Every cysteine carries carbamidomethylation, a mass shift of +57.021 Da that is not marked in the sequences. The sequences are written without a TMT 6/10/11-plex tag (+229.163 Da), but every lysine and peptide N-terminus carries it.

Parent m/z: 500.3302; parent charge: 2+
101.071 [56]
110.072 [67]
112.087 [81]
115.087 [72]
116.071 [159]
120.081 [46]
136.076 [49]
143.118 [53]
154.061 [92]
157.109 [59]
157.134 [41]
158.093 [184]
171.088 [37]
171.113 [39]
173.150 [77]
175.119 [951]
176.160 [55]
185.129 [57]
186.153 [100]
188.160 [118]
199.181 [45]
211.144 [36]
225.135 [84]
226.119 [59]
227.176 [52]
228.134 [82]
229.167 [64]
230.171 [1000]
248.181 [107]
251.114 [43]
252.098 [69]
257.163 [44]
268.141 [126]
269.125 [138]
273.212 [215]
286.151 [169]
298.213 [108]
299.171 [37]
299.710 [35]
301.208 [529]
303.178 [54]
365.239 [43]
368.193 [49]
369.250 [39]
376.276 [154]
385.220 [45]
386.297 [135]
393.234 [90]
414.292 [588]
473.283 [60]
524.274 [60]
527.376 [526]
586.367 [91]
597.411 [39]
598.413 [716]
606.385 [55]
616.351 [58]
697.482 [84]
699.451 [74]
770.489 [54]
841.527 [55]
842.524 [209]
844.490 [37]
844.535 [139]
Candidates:
1. AIIAVQR	80%
2. AILAVQR	20%
These differ only by I and L, which have the same mass.
Precursor neutral mass: 998.646 Da
Peak labels (first sequence): 175.119 -> y1, 303.178 -> y2, 473.283 -> y4, 586.367 -> y5, 699.451 -> y6, 301.208 -> b1, 414.292 -> b2, 527.376 -> b3, 598.413 -> b4, 697.482 -> b5, 157.109 -> y1-H2O, 158.093 -> y1-NH3, 286.151 -> y2-NH3, 385.220 -> y3-NH3, 273.212 -> a1, 386.297 -> a2, 143.118 -> int(AV-CO), 157.134 -> int(IA-CO), 171.113 -> int(AV), 185.129 -> int(IA), 199.181 -> int(II-CO), 227.176 -> int(II), 228.134 -> int(VQ), 298.213 -> int(IIA), 299.171 -> int(AVQ), 101.071 -> imm(Q), 112.087 -> imm(R-NH3), 230.171 -> whole tag

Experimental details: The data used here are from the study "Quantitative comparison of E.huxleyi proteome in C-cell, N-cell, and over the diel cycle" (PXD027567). The material is from Emiliania huxleyi. Digested with trypsin. Measured on Q Exactive HF (HCD).